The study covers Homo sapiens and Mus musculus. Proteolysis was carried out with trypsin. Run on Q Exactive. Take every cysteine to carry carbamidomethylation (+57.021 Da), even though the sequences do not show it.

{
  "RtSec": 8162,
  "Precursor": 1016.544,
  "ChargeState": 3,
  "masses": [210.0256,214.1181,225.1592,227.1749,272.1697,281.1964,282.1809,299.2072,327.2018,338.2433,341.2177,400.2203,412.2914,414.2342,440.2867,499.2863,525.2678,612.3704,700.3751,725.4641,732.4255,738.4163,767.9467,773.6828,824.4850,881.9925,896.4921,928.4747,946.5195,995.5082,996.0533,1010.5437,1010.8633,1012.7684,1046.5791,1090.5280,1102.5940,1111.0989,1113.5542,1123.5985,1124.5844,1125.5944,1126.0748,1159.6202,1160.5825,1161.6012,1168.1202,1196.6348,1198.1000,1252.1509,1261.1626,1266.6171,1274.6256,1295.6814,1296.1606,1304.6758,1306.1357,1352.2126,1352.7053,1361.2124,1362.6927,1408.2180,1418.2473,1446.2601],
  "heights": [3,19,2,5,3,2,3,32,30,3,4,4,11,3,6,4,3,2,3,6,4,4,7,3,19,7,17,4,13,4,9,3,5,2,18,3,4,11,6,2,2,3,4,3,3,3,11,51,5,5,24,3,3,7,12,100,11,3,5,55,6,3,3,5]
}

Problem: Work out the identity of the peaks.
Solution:
1304.6758	y24++
1361.2124	y25++
1196.6348	y22++
299.2072	a4
327.2018	b4
1261.1626	y23++
824.4850	y15++
214.1181	b3
1046.5791	y19++
896.4921	y8
946.5195	y17++
1296.1606	y24-NH3++
412.2914	a5
1168.1202	y21++
1111.0989	y20++
996.0533	y18++
881.9925	y16++
767.9467	y14++
440.2867	b5
1352.7053	y25-NH3++
227.1749	int II
1010.8633	prec-NH3+++
1446.2601	y27++
1252.1509	y23-H2O++
400.2203	y7++
341.2177	int LNI
732.4255	y13++
1102.5940	y20-NH3++
1010.5437	prec-H2O+++
1159.6202	y21-NH3++
414.2342	int VSQV
272.1697	y2
700.3751	y6
1352.2126	y25-H2O++

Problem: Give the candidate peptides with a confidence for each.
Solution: GVGIISEGNETVEDIAARLNIPVSQVNPR - confident, 99%

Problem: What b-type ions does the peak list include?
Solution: b3, b4 and b5.

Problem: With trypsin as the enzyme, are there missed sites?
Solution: The enzyme failed to cut after R18, giving a count of 1.

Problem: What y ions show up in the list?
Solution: y2, y6, y7, y8, y13, y14, y15, y16, y17, y18, y19, y20, y21, y22, y23, y24, y25 and y27.